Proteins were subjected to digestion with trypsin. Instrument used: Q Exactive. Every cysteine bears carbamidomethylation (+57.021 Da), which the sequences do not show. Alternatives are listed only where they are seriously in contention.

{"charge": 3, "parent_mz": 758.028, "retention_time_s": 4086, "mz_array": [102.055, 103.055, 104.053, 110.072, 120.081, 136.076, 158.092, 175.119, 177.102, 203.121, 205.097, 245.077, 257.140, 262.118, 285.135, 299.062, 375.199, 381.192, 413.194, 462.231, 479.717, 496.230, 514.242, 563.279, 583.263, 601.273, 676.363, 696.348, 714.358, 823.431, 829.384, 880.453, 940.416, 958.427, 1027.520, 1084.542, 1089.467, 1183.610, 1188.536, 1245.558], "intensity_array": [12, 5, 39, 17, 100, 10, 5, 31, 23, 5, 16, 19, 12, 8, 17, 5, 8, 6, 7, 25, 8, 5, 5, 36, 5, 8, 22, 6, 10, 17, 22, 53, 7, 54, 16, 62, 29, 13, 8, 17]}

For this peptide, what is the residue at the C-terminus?
Arginine [R].

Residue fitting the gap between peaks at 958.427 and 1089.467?
The separation is 131.040, consistent with methionine (M) at residue mass 131.040.

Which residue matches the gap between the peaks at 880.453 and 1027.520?
The spacing of 147.067 matches phenylalanine (F), whose residue mass is 147.068.

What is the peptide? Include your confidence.
HFGATSLDEMVGFGFLTSAER
Assignment confidence: very strong, 99%

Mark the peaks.
y1 = 175.119, y3 = 375.199, y4 = 462.231, y5 = 563.279, y6 = 676.363, y7 = 823.431, y8 = 880.453, y9 = 1027.520, y10 = 1084.542, y11 = 1183.610, b2 = 285.135, b4 = 413.194, b5 = 514.242, b6 = 601.273, b7 = 714.358, b8 = 829.384, b9 = 958.427, b9²⁺ = 479.717, b10 = 1089.467, b11 = 1188.536, b12 = 1245.558, y1-NH3 = 158.092, b5-H2O = 496.230, b6-H2O = 583.263, b7-H2O = 696.348, b9-H2O = 940.416, a2 = 257.140, internal FG-CO = 177.102, internal FG = 205.097, internal DE = 245.077, internal GFG = 262.118, imm E = 102.055, imm M = 104.053, imm H = 110.072, imm F = 120.081

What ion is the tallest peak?
m/z 120.081, ion imm F, the immonium ion of phenylalanine.